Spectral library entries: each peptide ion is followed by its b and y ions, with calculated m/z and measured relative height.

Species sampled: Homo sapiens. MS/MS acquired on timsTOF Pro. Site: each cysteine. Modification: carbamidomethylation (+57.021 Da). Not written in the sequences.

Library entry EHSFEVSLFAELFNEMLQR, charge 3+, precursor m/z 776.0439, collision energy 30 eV
303.178|36 <y(2)>
416.262|55 <y(3)>
469.232|36 <y(7)++>
538.756|93 <b(9)++>
547.302|35 <y(4)>
574.275|54 <b(10)++>
625.814|40 <y(10)++>
630.252|34 <b(5)>
676.345|100 <y(5)>
695.338|60 <b(12)++>
699.348|58 <y(11)++>
790.388|55 <y(6)>
913.461|36 <y(15)++>
929.436|26 <b(8)>
937.456|17 <y(7)>
1050.540|48 <y(8)>

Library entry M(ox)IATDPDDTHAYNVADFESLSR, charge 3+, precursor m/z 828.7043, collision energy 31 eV
261.127|100 <b(2)>
332.164|100 <b(3)>
433.212|47 <b(4)>
462.267|31 <y(4)>
548.238|74 <b(5)>
591.310|12 <y(5)>
592.748|46 <b(11)++>
738.378|27 <y(6)>
805.384|32 <y(14)++>
816.354|46 <b(15)++>
853.405|19 <y(7)>
862.897|42 <y(15)++>
873.867|45 <b(16)++>
875.345|16 <b(8)>
924.442|35 <y(8)>
968.937|52 <y(17)++>
1023.511|34 <y(9)>
1026.451|78 <y(18)++>
1076.974|44 <y(19)++>
1112.493|22 <y(20)++>
1300.617|21 <y(11)>
1371.654|18 <y(12)>

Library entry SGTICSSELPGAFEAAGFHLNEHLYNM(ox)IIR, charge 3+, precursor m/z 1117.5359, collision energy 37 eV
359.193|80 <b(4)>
519.223|45 <b(5)>
606.255|18 <b(6)>
716.374|100 <y(11)++>
822.330|37 <b(8)>
935.414|7 <b(9)>
938.513|35 <y(7)>
1208.597|34 <y(21)++>

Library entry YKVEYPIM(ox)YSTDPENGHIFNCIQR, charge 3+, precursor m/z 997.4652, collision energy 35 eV
292.166|76 <b(2)>
520.277|61 <b(4)>
683.340|100 <b(5)>
742.857|48 <y(12)++>
1040.512|67 <b(8)>
1154.528|40 <y(19)++>
1484.706|50 <y(12)>

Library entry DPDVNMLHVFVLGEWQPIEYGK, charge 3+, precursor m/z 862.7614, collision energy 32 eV
328.114|45 <b(3)>
353.692|14 <y(6)++>
367.198|21 <y(3)>
417.721|56 <y(7)++>
496.240|59 <y(4)>
511.242|47 <b(9)++>
584.776|84 <b(10)++>
603.793|100 <y(10)++>
634.311|39 <b(11)++>
660.335|51 <y(11)++>
690.853|46 <b(12)++>
706.377|63 <y(6)>
783.885|32 <b(14)++>
785.350|51 <b(7)>
834.436|55 <y(7)>
940.954|29 <b(16)++>
1020.515|50 <y(8)>
1168.546|30 <b(10)>
1206.579|32 <y(10)>
1565.800|5 <y(13)>

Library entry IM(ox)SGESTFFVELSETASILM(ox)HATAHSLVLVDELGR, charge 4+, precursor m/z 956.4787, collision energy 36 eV
474.267|45 <y(4)>
534.223|100 <b(5)>
621.255|91 <b(6)>
869.371|73 <b(8)>
939.499|81 <y(17)++>
1016.439|74 <b(9)>

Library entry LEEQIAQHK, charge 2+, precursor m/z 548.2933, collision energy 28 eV
284.172|49 <y(2)>
372.177|42 <b(3)>
412.230|57 <y(3)>
483.267|68 <y(4)>
500.235|41 <b(4)>
596.352|100 <y(5)>
613.319|41 <b(5)>
684.356|44 <b(6)>
724.410|27 <y(6)>
853.453|32 <y(7)>

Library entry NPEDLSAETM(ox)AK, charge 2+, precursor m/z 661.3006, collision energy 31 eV
341.146|74 <b(3)>
365.185|55 <y(3)>
456.173|72 <b(4)>
466.233|50 <y(4)>
569.257|25 <b(5)>
595.276|45 <y(5)>
656.289|18 <b(6)>
666.313|56 <y(6)>
753.345|100 <y(7)>
866.429|44 <y(8)>
957.416|28 <b(9)>
981.456|23 <y(9)>
1104.451|26 <b(10)>
1110.498|36 <y(10)>

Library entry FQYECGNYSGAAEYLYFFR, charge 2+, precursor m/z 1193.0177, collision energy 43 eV
276.134|67 <b(2)>
469.256|63 <y(3)>
632.319|100 <y(4)>
728.271|62 <b(5)>
745.403|62 <y(5)>
899.335|60 <b(7)>
1037.509|50 <y(7)>
1062.399|41 <b(8)>
1108.546|24 <y(8)>
1277.489|20 <b(11)>
1323.637|27 <y(11)>
1600.743|66 <y(13)>

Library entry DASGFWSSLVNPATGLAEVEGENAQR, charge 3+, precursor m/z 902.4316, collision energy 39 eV
478.193|69 <b(5)>
488.258|65 <y(4)>
608.302|95 <y(11)++>
664.273|83 <b(6)>
674.322|94 <y(6)>
771.381|71 <y(15)++>
803.364|100 <y(7)>
902.433|58 <y(8)>
1031.475|52 <y(9)>
1216.596|34 <y(23)++>
1332.622|21 <b(13)>

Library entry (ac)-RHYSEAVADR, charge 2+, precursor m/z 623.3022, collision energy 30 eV
290.146|100 <y(2)>
531.289|37 <y(5)>
586.273|22 <b(4)>
660.331|88 <y(6)>
715.316|30 <b(5)>
885.421|33 <b(7)>
956.458|9 <b(8)>
1047.485|31 <y(9)>

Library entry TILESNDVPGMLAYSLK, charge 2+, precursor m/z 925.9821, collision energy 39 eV
260.197|43 <y(2)>
328.223|33 <b(3)>
347.229|37 <y(3)>
457.266|23 <b(4)>
510.292|24 <y(4)>
544.298|23 <b(5)>
581.329|100 <y(5)>
658.341|3 <b(6)>
694.413|20 <y(6)>
773.368|62 <b(7)>
872.436|73 <b(8)>
882.475|11 <y(8)>
979.528|48 <y(9)>
1078.597|4 <y(10)>
1193.623|13 <y(11)>
1307.666|13 <y(12)>
1341.672|15 <b(13)>
1394.698|15 <y(13)>
1523.741|7 <y(14)>